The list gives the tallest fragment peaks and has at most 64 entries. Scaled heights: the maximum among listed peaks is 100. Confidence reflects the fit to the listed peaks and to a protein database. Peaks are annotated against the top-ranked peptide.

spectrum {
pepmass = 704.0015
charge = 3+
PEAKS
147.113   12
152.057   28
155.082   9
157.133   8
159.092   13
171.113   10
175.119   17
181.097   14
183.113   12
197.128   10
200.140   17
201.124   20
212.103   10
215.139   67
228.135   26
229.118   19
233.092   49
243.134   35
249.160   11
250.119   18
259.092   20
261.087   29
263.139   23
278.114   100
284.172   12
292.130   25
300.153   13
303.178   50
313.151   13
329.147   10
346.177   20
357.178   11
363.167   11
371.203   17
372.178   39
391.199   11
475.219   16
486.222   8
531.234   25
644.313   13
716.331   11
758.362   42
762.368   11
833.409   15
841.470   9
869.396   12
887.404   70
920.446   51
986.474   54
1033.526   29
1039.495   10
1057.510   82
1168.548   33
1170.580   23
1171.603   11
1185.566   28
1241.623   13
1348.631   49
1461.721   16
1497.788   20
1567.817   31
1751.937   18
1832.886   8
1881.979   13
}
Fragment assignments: 147.113: y1; 171.113: int AV; 200.140: int NL-CO; 201.124: int VE-CO; 215.139: int LE-CO; 228.135: int NL; 229.118: int VE; 243.134: int LE; 250.119: a2; 259.092: int EE; 261.087: b2-NH3; 278.114: b2; 284.172: y2; 292.130: int YQ; 300.153: int AVE; 357.178: int NLE; 363.167: int YQA; 371.203: y3; 372.178: int LEE; 391.199: b3; 486.222: int NLEE; 531.234: y4; 644.313: y5; 758.362: y6; 762.368: b6; 869.396: y7-H2O; 887.404: y7; 986.474: y8; 1039.495: y9-H2O; 1057.510: y9; 1168.548: y10-NH3; 1185.566: y10; 1348.631: y11; 1461.721: y12; 1832.886: y15
Proposed peptides:
- YNLEELYQAVENLC(+57.02)SHK	99%
Modifications: carbamidomethylation on C14 | Elemental formula: C92H140N24O31S | Monoisotopic mass: 2108.9837 Da | Error: -0.5 ppm | Share of listed intensity explained: 64% | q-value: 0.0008 | Order taken from the database: Y1-N2

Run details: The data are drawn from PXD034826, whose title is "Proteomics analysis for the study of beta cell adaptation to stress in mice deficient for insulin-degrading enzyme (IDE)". The sample was obtained from Mus musculus. Sample conditions: strain: NOD; material: pancreatic islets. The peptides result from digestion with trypsin. Instrument | timsTOF. Processing: isotope clusters collapsed and converted to charge 1; other peaks left as measured.